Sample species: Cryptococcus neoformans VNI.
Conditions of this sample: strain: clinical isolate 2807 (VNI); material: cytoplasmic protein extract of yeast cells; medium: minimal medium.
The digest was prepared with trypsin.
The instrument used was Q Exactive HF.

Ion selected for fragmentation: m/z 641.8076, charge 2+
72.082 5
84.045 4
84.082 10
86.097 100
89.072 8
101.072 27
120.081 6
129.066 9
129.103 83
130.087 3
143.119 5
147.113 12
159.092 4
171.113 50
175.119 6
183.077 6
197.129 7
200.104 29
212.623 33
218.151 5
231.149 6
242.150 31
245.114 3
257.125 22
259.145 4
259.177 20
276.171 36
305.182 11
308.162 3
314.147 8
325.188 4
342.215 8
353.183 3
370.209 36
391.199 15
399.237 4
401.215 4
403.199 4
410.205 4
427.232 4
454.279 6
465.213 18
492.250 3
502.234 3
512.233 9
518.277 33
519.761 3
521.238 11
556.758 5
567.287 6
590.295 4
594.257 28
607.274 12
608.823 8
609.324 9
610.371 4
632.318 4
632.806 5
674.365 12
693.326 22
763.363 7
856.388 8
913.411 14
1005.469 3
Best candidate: IGAQGYVEC(+57.02)SAK - high
Chemical formula: C54H87N15O19S | Monoisotopic mass: 1281.6023 Da | Matched intensity: 68% | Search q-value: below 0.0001 | From protein: GTP-binding protein rhoA (CNAG_03315, J9VT08) | Organism: Cryptococcus neoformans | Neutral mass: 1281.601 Da
Peak labels: 72.082 is immonium V, 84.045 is immonium E-H2O, 84.082 is immonium K-NH3, 86.097 is immonium L/I, 101.072 is immonium Q, 129.066 is GA internal, 129.103 is y1-H2O, 130.087 is y1-NH3, 143.119 is a2, 147.113 is y1, 171.113 is b2, 200.104 is AQ internal, 218.151 is y2, 242.150 is b3, 257.125 is GAQ internal, 305.182 is y3, 314.147 is GAQG internal, 342.215 is a4, 353.183 is b4-NH3, 370.209 is b4, 399.237 is a5, 410.205 is b5-NH3, 427.232 is b5, 465.213 is y4, 512.233 is y9-H2O 2+, 521.238 is y9 2+, 556.758 is y10 2+, 590.295 is b6, 594.257 is y5, 632.806 is prec-H2O 2+, 693.326 is y6, 856.388 is y7, 913.411 is y8
Another precursor seems to contribute: FKDTDGVPM(+15.99)VR, 2+, precursor 640.82. Ions: 175.119 is y1, 276.171 is b2, 391.199 is b3, 492.250 is b4, 518.277 is y4, 607.274 is b5, 674.365 is y6, 763.363 is b7, 1005.469 is y9